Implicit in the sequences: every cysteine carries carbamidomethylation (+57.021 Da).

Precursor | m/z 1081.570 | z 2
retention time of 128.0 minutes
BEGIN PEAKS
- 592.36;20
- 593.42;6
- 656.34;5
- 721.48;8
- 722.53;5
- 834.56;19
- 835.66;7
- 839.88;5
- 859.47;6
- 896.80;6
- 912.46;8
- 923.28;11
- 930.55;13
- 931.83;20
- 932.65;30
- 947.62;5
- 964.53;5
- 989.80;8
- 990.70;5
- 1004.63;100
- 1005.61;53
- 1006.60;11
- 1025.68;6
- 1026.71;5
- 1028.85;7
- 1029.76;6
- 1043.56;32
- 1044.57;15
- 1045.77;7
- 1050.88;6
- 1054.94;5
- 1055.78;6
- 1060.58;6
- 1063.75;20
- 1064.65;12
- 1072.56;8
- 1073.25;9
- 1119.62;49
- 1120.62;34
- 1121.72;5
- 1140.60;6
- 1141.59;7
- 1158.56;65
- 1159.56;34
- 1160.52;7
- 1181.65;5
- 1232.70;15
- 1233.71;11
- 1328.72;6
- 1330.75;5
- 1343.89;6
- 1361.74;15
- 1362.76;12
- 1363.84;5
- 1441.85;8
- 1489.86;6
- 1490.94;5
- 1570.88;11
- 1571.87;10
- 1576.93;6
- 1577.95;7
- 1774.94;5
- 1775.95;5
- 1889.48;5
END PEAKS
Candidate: ALDANTSKELN[Deamidated]GILEGFLQK
Reliability: firm
Modified residues: deamidation on N11
Molecular formula: C95H156N24O33
Matched intensity: 76%
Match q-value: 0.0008
Neutral mass: 2161.125 Da
Order not fixed by the main ion series: A1-D3, A4-T6, G16-K20
Assigned peaks: 592.36 (y5) | 721.48 (y6) | 834.56 (y7) | 947.62 (y8) | 1004.63 (y9) | 1119.62 (y10) | 1232.70 (y11) | 1361.74 (y12) | 1489.86 (y13) | 1576.93 (y14) | 931.83 (y17^2) | 1043.56 (b10) | 1158.56 (b11) | 1328.72 (b13) | 1441.85 (b14) | 1570.88 (b15) | 1343.89 (y12-18) | 923.28 (y17-18^2) | 656.34 (b7-17) | 912.46 (b9-18) | 1025.68 (b10-18) | 1140.60 (b11-18) | 1141.59 (b11-17) | 930.55 (b9 or y8-17) | 1072.56 (precursor-18^2) | 593.42 (y5 isotope) | 722.53 (y6 isotope) | 835.66 (y7 isotope) | 1005.61 (y9 isotope) | 1044.57 (b10 isotope) | 1120.62 (y10 isotope) | 1159.56 (b11 isotope) | 1233.71 (y11 isotope) | 1362.76 (y12 isotope) | 1490.94 (y13 isotope) | 1571.87 (b15 isotope) | 1577.95 (y14 isotope)

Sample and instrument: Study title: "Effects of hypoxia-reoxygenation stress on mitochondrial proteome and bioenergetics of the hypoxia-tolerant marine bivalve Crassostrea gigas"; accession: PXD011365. Sample organism: Magallana gigas. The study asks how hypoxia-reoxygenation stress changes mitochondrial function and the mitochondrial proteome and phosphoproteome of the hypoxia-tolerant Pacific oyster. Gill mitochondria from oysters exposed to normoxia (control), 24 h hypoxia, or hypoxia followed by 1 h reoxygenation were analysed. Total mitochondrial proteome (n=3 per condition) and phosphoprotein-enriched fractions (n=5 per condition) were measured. The sample: material: gill mitochondria; extract: phosphoprotein-enriched mitochondrial proteins. Enzymatic digestion was performed using trypsin. Fragmentation type: CID. Fragment m/z values are accurate only to about 0.5.